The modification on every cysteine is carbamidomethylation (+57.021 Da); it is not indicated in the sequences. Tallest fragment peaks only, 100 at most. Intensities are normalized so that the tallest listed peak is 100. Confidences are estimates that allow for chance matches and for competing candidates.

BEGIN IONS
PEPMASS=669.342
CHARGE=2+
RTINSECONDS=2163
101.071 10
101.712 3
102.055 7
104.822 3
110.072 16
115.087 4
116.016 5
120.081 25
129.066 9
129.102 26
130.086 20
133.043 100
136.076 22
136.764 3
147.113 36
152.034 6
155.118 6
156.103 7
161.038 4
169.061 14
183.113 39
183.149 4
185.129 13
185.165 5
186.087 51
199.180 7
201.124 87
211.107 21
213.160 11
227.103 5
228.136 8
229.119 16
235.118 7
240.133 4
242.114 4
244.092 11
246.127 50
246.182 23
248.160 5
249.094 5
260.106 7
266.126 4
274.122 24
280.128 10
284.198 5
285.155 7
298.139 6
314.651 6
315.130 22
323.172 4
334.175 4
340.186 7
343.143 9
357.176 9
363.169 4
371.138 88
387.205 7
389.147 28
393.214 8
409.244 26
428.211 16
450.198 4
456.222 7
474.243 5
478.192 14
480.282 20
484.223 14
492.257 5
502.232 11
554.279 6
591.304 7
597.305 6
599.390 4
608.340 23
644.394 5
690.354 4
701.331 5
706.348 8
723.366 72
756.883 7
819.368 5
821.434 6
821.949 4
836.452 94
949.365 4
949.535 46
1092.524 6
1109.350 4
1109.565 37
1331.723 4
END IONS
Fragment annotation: {"y1": 147.113, "y2": 246.182, "y3": 409.244, "y4": 480.282, "y5": 608.340, "y6": 723.366, "y7": 836.452, "y8": 949.535, "y9": 1109.565, "b2": 229.119, "b3": 389.147, "b4": 502.232, "y1-H2O": 129.102, "y1-NH3": 130.086, "y6-NH3": 706.348, "b2-H2O": 211.107, "b3-H2O": 371.138, "b4-H2O": 484.223, "b5-H2O": 597.305, "a1": 102.055, "a2": 201.124, "int(DQ)": 244.092, "int(CL-CO)": 246.127, "int(VC)": 260.106, "int(CL)": 274.122, "int(DQA)": 315.130, "int(AYV)": 334.175, "int(LDQ)": 357.176, "int(QAY)": 363.169, "int(CLL)": 387.205, "int(LDQA)": 428.211, "int(DQAY)": 478.192, "immonium Q": 101.071, "immonium C(cam)": 133.043, "immonium Y": 136.076}
Possible identities:
* EVCLLDQAYVK (0.99)
Modifications: only the fixed ones | Molecular formula: C59H96N14O19S | Share of listed intensity explained: 70% | Bonds covered: 9 of 10 | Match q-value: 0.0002 | Organism: Anaerostipes caccae | Precursor neutral mass: 1336.669 Da | Residues whose order the peaks leave open: E1-V2

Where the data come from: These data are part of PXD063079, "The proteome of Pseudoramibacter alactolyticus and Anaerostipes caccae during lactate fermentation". The study covers Anaerostipes caccae and Pseudoramibacter alactolyticus. The proteins had been digested by trypsin. MS2 spectra: HCD, acquired on Q Exactive.